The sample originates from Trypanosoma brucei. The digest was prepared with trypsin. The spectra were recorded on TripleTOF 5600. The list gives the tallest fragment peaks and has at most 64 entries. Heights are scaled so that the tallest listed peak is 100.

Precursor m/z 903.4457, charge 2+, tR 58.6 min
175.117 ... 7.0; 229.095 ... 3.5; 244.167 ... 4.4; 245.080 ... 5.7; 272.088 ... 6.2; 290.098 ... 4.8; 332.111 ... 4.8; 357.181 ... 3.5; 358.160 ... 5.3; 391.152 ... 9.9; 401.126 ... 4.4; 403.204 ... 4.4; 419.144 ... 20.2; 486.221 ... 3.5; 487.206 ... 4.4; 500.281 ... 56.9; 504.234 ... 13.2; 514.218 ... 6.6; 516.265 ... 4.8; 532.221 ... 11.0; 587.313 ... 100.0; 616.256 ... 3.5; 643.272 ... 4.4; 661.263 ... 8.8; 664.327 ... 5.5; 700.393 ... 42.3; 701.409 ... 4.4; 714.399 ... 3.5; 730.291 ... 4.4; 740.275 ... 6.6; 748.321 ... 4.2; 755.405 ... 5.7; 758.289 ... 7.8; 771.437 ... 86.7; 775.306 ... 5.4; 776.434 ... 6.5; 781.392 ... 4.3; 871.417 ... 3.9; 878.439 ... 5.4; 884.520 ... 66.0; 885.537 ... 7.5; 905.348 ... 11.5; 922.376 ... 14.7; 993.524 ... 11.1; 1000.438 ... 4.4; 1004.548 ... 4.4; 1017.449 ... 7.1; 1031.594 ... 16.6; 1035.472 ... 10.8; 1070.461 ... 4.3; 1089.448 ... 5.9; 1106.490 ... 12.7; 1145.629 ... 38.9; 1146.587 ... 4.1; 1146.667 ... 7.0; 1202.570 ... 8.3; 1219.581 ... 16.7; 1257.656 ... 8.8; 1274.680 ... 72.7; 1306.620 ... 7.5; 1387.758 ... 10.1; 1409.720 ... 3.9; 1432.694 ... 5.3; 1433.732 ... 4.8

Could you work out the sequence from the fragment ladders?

The neutral mass calculated from the precursor m/z 903.4457 and charge 2+ is 1804.877 Da.

Series: y; read from: C-terminus; start: water plus a proton (19.018):
y1 175.117: +156.099 = R
y? 500.281: +325.164 = a stretch of undetermined residues
y? 587.313: +87.032 = S
y? 700.393: +113.080 = L/I
y? 771.437: +71.044 = A
y? 884.520: +113.083 = L/I
y? 1031.594: +147.074 = F
y? 1145.629: +114.035 = N
y? 1274.680: +129.051 = E
y? 1387.758: +113.078 = L/I
What is left from the last y ion to MH+: 418.13 = a stretch of undetermined residues

b ions read from the N-terminal end; the starting point is a proton (1.007):
b? 290.098: +289.091 = a stretch of undetermined residues
b? 419.144: +129.046 = E
b? 532.221: +113.077 = L/I
b? 661.263: +129.042 = E
b? 775.306: +114.043 = N
b? 922.376: +147.070 = F
b? 1035.472: +113.096 = L/I
b? 1106.490: +71.018 = A
b? 1219.581: +113.091 = L/I
b? 1306.620: +87.039 = S

These steps get as far as <gap 289.091>ELENFLALS<gap 325.164>R, leaving the gaps open. L stands for leucine or isoleucine, which have the same mass.

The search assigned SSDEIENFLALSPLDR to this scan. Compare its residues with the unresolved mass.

SSD accounts for the 289.091 gap (calc. 289.091).
PLD accounts for the 325.164 gap (calc. 325.164).
Peptide mass: 1804.884 Da (calculated).

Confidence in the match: almost certain
Fragment ions:
| m/z | ion |
|---|---|
| 175.117 | y1 |
| 245.080 | int(DE) |
| 272.088 | b3-H2O |
| 290.098 | b3 |
| 332.111 | int(SDE) |
| 357.181 | int(IEN) |
| 358.160 | int(DEI) |
| 401.126 | b4-H2O |
| 419.144 | b4 |
| 486.221 | int(EIEN) |
| 487.206 | int(DEIE) |
| 500.281 | y4 |
| 504.234 | a5 |
| 514.218 | b5-H2O |
| 532.221 | b5 |
| 587.313 | y5 |
| 643.272 | b6-H2O |
| 661.263 | b6 |
| 700.393 | y6 |
| 758.289 | b7-NH3 |
| 771.437 | y7 |
| 775.306 | b7 |
| 884.520 | y8 |
| 885.537 | y8 isotope |
| 905.348 | b8-NH3 |
| 922.376 | b8 |
| 1017.449 | b9-H2O |
| 1031.594 | y9 |
| 1035.472 | b9 |
| 1089.448 | b10-NH3 |
| 1106.490 | b10 |
| 1145.629 | y10 |
| 1202.570 | b11-NH3 |
| 1219.581 | b11 |
| 1257.656 | y11-NH3 |
| 1274.680 | y11 |
| 1306.620 | b12 |
| 1387.758 | y12 |